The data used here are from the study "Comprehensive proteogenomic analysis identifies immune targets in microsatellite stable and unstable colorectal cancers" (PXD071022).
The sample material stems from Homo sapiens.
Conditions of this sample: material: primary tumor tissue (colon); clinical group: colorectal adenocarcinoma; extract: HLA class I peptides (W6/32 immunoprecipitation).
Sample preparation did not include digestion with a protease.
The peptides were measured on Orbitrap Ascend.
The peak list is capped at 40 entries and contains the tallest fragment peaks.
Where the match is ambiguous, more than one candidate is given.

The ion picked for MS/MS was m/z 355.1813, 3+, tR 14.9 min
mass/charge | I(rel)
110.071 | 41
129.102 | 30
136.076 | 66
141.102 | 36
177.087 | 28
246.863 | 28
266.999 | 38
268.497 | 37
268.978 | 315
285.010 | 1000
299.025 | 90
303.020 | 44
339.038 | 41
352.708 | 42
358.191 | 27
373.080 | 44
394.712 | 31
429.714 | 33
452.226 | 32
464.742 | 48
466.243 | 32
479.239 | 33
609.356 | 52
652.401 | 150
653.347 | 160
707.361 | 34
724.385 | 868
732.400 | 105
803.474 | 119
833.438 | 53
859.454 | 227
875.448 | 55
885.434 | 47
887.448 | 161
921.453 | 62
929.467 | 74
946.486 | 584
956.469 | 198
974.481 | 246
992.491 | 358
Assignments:
mz,ion
177.087,y2+ +SA
992.491,y9+
609.356,b6+
724.385,b7+ +D
887.448,b8+ +Y
974.481,b9+ +S
707.361,b7-NH3+
956.469,b9-H2O+
141.102,a2+
859.454,a8+
946.486,a9+
653.347,internal PRAGRD
136.076,immonium Y
Candidate: APRAGRDYSA
Assignment confidence: 0.98
Other contenders: none found
Modified residues: none
Molecular formula: C44H70N16O15
Intensity explained: 53%
Backbone bonds with an ion: 5 of 9
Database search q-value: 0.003
Source protein: Keratin, type I cytoskeletal 20 (KRT20, P35900)
Species: Homo sapiens
Observed mass: 1062.522 Da